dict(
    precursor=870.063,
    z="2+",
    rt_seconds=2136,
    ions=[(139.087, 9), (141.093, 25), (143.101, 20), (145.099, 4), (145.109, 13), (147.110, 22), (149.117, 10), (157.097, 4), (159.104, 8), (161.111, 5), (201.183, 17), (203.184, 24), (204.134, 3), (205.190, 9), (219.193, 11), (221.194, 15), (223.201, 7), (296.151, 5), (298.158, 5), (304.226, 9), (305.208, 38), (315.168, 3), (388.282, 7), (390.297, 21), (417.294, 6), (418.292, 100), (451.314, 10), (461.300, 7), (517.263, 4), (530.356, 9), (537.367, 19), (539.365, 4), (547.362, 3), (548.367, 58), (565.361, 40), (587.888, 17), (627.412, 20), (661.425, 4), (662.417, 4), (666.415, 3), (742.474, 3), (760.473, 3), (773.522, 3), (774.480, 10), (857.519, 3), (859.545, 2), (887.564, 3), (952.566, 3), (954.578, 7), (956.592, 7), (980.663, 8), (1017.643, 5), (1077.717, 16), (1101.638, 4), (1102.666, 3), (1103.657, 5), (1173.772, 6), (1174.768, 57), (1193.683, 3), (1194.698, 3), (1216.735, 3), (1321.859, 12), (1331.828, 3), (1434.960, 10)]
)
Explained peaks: 451.314: y1 +K[iTRAQ8plex]; 548.367: y2 +P; 980.663: y3 +K[iTRAQ8plex]; 1077.717: y4 +P; 539.365: y4++; 1174.768: y5 +P; 587.888: y5++; 661.425: y6++ +F; 418.292: b1 +[iTRAQ8plex]-I; 565.361: b2 +F; 662.417: b3 +P; 530.356: y2-H2O; 390.297: a1; 537.367: a2; 627.412: int(PPK[iTRAQ8plex]); 774.480: int(FPPK[iTRAQ8plex]); 305.208: cleaved tag
Assignment: [iTRAQ8plex]-IFPPK[iTRAQ8plex]PK[iTRAQ8plex] (0.75) / [iTRAQ8plex]-LFPPK[iTRAQ8plex]PK[iTRAQ8plex] (0.25)
Neutral mass: 1738.111 Da

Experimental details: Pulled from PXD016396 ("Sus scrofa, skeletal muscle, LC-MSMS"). Species: Sus scrofa domesticus. Recorded for this sample: run type: fraction series; strain: Duroc x Landrace x Large White crossbred; material: longissimus dorsi skeletal muscle; multiplexed diets: control (1.31% lysine), lysine deficiency (0.83% lysine), lysine rescue, pooled reference; fraction: 8. Digestion enzyme: trypsin. Recorded with HCD fragmentation (instrument: Orbitrap Fusion).